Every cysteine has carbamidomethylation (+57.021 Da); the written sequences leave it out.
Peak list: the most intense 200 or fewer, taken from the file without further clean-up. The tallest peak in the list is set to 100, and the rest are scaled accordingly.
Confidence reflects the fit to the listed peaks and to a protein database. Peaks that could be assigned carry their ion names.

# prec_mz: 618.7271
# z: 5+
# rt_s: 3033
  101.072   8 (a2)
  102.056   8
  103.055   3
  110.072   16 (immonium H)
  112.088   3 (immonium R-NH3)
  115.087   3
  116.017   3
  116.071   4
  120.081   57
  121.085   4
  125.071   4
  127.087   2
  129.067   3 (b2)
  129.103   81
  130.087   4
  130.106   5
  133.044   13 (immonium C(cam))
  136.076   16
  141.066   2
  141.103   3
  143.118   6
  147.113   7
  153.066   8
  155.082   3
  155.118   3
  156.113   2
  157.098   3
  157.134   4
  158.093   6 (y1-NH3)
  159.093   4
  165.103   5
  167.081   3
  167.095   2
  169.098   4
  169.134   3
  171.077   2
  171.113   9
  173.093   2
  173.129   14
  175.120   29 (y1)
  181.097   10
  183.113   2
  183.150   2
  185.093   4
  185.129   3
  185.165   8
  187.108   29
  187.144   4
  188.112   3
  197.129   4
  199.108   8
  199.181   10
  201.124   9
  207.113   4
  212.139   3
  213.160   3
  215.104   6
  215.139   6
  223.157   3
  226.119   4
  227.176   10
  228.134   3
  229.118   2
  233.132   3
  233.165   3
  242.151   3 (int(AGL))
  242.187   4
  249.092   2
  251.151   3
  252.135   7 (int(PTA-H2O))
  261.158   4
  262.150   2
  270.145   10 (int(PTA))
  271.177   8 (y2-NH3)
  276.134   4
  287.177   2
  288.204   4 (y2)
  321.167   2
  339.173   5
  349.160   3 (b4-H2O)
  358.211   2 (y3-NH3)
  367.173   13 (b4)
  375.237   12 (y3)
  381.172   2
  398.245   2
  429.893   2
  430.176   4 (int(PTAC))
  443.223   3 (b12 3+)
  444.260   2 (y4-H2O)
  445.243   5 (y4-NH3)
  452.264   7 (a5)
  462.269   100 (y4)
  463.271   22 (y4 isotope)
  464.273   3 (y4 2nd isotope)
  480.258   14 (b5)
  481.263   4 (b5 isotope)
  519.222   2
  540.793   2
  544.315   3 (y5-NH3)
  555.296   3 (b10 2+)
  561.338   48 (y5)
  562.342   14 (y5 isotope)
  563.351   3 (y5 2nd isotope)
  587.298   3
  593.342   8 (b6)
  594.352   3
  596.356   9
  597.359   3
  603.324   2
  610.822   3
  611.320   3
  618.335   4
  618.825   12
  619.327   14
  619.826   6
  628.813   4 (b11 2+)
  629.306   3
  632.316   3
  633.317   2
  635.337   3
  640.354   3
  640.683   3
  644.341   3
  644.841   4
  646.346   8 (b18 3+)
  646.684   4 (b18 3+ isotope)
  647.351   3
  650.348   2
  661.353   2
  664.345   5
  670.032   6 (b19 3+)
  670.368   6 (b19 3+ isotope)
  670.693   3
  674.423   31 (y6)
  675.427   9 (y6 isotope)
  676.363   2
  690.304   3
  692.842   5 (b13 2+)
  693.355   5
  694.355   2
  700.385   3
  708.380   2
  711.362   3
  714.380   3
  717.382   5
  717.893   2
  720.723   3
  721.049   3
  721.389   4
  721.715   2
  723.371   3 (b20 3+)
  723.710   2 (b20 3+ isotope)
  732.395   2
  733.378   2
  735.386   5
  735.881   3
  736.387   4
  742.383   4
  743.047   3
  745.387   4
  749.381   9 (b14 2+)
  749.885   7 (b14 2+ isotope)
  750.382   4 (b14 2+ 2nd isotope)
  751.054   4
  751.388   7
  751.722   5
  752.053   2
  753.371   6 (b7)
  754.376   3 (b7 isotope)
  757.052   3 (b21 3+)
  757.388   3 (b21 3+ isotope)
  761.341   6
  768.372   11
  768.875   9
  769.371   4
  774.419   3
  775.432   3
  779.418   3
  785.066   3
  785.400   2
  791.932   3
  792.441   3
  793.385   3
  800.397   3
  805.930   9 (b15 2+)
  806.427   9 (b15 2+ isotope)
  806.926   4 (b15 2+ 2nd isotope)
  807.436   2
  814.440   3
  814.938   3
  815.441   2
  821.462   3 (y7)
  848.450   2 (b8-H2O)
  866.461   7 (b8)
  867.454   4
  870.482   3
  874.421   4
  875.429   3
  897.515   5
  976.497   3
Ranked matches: {"AGTHILCIKDM[Oxidation]AGLLKPTACTM[Oxidation]LVSSLR": "99%"}
Mods: oxidation on M11 and oxidation on M22
Calculated monoisotopic mass: 3088.5905 Da
Precursor error: +2.8 ppm
Intensity explained: 41%
Bonds covered: 22 of 27
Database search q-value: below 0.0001

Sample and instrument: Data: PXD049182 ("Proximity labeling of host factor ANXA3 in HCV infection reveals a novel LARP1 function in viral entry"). Sample details: organism: Homo sapiens; hepatitis C virus; strain: Huh7.5; material: cell lysate streptavidin pull-down; extract: biotinylated proteins, streptavidin enrichment, in-gel trypsin digest. Proteolytic enzyme: trypsin. Instrument: Q Exactive; fragmentation: HCD.